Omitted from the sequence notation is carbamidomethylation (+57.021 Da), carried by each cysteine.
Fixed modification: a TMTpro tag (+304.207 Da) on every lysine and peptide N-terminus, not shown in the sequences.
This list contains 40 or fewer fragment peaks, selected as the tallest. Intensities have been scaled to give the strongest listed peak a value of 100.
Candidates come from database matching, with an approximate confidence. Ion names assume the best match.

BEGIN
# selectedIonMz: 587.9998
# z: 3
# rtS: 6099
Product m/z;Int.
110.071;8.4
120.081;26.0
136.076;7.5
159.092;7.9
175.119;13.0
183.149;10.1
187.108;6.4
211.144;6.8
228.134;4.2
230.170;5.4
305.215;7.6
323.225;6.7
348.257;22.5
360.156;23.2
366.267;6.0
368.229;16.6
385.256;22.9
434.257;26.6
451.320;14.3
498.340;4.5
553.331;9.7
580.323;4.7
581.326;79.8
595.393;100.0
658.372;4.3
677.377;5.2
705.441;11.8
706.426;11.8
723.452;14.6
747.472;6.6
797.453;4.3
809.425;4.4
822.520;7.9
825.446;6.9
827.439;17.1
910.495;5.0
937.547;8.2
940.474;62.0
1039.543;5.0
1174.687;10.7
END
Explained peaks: y1 +R (175.12), y3 +PL (385.26), y4 +I (498.34), y5 +P (595.39), y6 +Q (723.45), y7 +V (822.52), y8 +D (937.55), b1 +E (434.26), b2 +F (581.33), b4 +PF (825.45), b5 +D (940.47), b6 +V (1039.54), y3-NH3 (368.23), y6-NH3 (706.43), a2 (553.33), a4 (797.45), internal PI-CO (183.15), internal PI (211.14), internal VQ (228.13), internal PFD (360.16), imm F (120.08), cleaved tag (305.22)
Shortlist: {"EFPFDVQPIPLR": "secure, 99%"}
PTMs: only the fixed ones
Elemental formula: C78[13C]7H129N17[15N]2O21
Calculated mass: 1760.9786 Da
Share of listed intensity explained: 75%
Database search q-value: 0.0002
Measured neutral mass: 1760.978 Da
Stretches of unproven order: P3-F4, P10-L11

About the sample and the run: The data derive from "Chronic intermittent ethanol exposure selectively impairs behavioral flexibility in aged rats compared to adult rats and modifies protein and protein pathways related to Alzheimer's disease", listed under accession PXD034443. Sample species: Rattus norvegicus. The sample: material: hippocampus; time: young adult (8 weeks old at start); tmt mix: ethanol gavage and water gavage rats; fraction: 5. For digestion, trypsin was used. The instrument in this experiment was Q Exactive HF.